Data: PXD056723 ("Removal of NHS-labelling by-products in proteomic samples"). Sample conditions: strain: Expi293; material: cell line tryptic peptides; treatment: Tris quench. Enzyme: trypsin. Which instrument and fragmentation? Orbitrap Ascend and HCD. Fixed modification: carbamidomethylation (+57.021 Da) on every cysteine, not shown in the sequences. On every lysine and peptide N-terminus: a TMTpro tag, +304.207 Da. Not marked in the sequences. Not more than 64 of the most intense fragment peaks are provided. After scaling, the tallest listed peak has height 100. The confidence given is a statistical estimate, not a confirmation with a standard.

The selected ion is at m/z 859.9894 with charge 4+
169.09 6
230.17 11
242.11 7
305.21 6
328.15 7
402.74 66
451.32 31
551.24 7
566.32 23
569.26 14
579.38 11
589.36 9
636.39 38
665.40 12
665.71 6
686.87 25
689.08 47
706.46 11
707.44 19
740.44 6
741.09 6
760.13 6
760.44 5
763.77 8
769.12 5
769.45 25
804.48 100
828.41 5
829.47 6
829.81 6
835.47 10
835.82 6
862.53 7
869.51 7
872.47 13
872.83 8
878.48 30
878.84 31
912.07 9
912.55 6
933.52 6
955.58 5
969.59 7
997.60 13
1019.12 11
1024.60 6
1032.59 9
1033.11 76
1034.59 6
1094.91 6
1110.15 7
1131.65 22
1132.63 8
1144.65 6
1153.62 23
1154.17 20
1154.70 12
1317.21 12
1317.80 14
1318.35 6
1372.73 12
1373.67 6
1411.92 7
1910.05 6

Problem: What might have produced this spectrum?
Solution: KNQKPSQVNGAPGSPTEPAGQK
Confidence: 99%

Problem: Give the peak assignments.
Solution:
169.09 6 unknown
230.17 11 unknown
242.11 7 int PGS
305.21 6 whole tag
328.15 7 unknown
402.74 66 y5++
451.32 31 y1+
551.24 7 unknown
566.32 23 y8++
569.26 14 int PGSPTE
579.38 11 y2+
589.36 9 unknown
636.39 38 y3+
665.40 12 b10+++
665.71 6 unknown
686.87 25 y11++
689.08 47 b11+++
706.46 11 b4++
707.44 19 y4+
740.44 6 b13+++
741.09 6 unknown
760.13 6 unknown
760.44 5 unknown
763.77 8 unknown
769.12 5 unknown
769.45 25 b14+++
804.48 100 y5+
828.41 5 unknown
829.47 6 unknown
829.81 6 unknown
835.47 10 b16+++
835.82 6 unknown
862.53 7 b7++
869.51 7 unknown
872.47 13 unknown
872.83 8 unknown
878.48 30 b17+++
878.84 31 unknown
912.07 9 b8++
912.55 6 unknown
933.52 6 y6+
955.58 5 unknown
969.59 7 unknown
997.60 13 b10++
1019.12 11 unknown
1024.60 6 b11-NH3++
1032.59 9 unknown
1033.11 76 b11++
1034.59 6 y7+
1094.91 6 unknown
1110.15 7 b13++
1131.65 22 y8+
1132.63 8 unknown
1144.65 6 b14-H2O++
1153.62 23 unknown
1154.17 20 unknown
1154.70 12 unknown
1317.21 12 unknown
1317.80 14 unknown
1318.35 6 unknown
1372.73 12 y11+
1373.67 6 unknown
1411.92 7 b4+
1910.05 6 unknown

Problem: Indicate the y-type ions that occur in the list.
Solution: y1, y2, y3, y4, y5, y6, y7, y8 and y11.

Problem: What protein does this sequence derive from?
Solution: Myb-binding protein 1A (MYBBP1A, Q9BQG0, Homo sapiens), residues 1254 to 1275.

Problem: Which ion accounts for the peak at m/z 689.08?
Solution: Ion: b11+++. m/z: 689.08. Corresponds to the first 11 residues (KNQKPSQVNGA), charge 3+.